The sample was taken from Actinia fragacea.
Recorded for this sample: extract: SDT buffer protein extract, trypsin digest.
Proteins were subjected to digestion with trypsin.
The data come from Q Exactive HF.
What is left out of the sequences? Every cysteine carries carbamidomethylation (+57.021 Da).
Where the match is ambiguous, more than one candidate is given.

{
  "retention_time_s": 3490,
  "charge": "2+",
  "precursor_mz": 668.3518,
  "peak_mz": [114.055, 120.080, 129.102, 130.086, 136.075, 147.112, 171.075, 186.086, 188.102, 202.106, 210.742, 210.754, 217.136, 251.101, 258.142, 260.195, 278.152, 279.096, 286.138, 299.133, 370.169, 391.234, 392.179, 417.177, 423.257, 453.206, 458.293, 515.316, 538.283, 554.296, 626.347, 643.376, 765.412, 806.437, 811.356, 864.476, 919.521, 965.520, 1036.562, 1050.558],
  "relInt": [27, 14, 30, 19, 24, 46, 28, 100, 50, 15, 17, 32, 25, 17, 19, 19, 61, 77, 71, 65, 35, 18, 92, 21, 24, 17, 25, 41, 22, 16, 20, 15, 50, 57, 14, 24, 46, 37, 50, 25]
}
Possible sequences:
1. DGLMLYQGPLTK (98%)
Chemical formula: C60H98N14O18S
Calculated mass: 1334.6904 Da
Mass error: -1.0 ppm
Intensity explained: 33%
Bonds covered: 7 of 11
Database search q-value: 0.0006
Source protein: Protocadherin-like protein (LOC116305706, A0A6P8J133)
Protein positions: 3635-3646
Stretches of unproven order: D1-L3, P9-T11
Fragment matches: 129.102 [y1-H2O], 130.086 [y1-NH3], 136.075 [immonium Y], 147.112 [y1], 258.142 [a3], 286.138 [b3], 417.177 [b4], 458.293 [y4], 515.316 [y5], 626.347 [y6-NH3], 643.376 [y6], 806.437 [y7], 919.521 [y8], 1050.558 [y9]